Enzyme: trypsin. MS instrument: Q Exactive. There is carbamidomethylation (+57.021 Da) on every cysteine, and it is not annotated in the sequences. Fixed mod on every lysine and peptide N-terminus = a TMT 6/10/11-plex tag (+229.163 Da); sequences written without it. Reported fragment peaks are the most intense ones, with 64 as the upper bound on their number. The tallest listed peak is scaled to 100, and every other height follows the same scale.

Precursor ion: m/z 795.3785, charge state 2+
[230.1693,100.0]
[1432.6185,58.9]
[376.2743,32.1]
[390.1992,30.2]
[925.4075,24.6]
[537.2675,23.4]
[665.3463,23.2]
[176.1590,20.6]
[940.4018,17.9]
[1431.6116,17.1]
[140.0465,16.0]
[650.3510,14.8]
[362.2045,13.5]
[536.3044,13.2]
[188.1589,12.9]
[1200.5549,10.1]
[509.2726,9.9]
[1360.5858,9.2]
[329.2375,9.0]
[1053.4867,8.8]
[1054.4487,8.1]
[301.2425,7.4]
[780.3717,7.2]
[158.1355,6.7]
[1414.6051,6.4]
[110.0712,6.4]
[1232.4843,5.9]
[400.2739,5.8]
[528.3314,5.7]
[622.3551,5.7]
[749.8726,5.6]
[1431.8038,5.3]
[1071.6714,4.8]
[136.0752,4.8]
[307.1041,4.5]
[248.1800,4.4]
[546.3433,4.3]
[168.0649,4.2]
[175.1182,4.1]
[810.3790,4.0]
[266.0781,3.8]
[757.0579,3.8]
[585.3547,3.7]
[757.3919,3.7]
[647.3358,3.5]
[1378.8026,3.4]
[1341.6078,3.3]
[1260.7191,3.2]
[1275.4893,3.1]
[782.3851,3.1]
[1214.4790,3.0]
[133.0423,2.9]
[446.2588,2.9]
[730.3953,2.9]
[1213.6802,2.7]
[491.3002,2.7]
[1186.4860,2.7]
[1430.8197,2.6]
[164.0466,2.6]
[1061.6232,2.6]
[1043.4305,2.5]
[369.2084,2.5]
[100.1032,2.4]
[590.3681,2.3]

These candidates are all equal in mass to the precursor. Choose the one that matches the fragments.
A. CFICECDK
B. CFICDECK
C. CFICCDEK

Best fit: B

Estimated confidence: confident
Fragment annotation: 133.0423 = imm(C(cam)); 230.1693 = cleaved tag; 362.2045 = a1; 376.2743 = y1; 390.1992 = b1; 509.2726 = a2; 536.3044 = y2; 537.2675 = b2; 622.3551 = a3; 647.3358 = y3-H2O; 650.3510 = b3; 665.3463 = y3; 780.3717 = y4; 782.3851 = a4; 810.3790 = b4; 925.4075 = b5; 940.4018 = y5; 1053.4867 = y6; 1054.4487 = b6; 1186.4860 = a7; 1200.5549 = y7; 1214.4790 = b7